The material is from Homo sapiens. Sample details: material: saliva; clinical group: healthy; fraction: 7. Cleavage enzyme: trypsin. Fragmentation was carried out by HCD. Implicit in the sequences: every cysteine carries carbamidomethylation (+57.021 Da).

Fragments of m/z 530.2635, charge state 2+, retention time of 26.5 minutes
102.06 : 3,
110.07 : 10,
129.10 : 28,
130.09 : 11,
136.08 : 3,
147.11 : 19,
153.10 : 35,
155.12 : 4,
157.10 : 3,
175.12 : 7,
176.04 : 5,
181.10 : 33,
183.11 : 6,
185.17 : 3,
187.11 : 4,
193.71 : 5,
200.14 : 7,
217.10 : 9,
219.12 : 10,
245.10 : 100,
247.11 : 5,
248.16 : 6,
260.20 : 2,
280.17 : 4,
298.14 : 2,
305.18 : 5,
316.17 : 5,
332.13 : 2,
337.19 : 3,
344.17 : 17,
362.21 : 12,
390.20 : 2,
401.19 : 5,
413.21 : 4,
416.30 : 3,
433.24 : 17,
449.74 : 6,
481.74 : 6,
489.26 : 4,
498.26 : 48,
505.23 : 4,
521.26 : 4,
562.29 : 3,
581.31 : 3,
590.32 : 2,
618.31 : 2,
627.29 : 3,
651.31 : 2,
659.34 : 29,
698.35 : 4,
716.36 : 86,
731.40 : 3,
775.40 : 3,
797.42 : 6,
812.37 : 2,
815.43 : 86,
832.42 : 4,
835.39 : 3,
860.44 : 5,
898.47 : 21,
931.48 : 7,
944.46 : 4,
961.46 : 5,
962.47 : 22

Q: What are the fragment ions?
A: E immonium = 102.06, y_1-H2O = 129.10, y_1-NH3 = 130.09, y_1 = 147.11, internal VG = 157.10, b_2-CH4SO = 181.10, a_2 = 217.10, internal M[Oxidation]V-CO = 219.12, b_2 = 245.10, internal M[Oxidation]V = 247.11, y_2 = 248.16, b_3-CH4SO = 280.17, internal PEA = 298.14, y_3 = 305.18, a_3 = 316.17, b_4-CH4SO = 337.19, b_3 = 344.17, y_4 = 362.21, b_4 = 401.19, y_5 = 433.24, y_10-CH4SO^2+ = 449.74, y_10^2+ = 481.74, prec-CH4SO^2+ = 498.26, prec-H2O^2+ = 521.26, y_6 = 562.29, b_6 = 627.29, y_7 = 659.34, y_8-H2O = 698.35, y_8 = 716.36, y_9-H2O = 797.42, b_9 = 812.37, y_9 = 815.43, y_10-CH4SO = 898.47, y_10-H2O = 944.46, y_10 = 962.47

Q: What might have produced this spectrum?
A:
#1 PM[Oxidation]VGPEAGGTK (99%)
Probable co-eluting peptide: KAELLDNEK (2+, m/z 530.29): b_2 = 200.14, y_3 = 390.20, y_4 = 505.23, y_5 = 618.31, y_6 = 731.40, y_7 = 860.44, y_8 = 931.48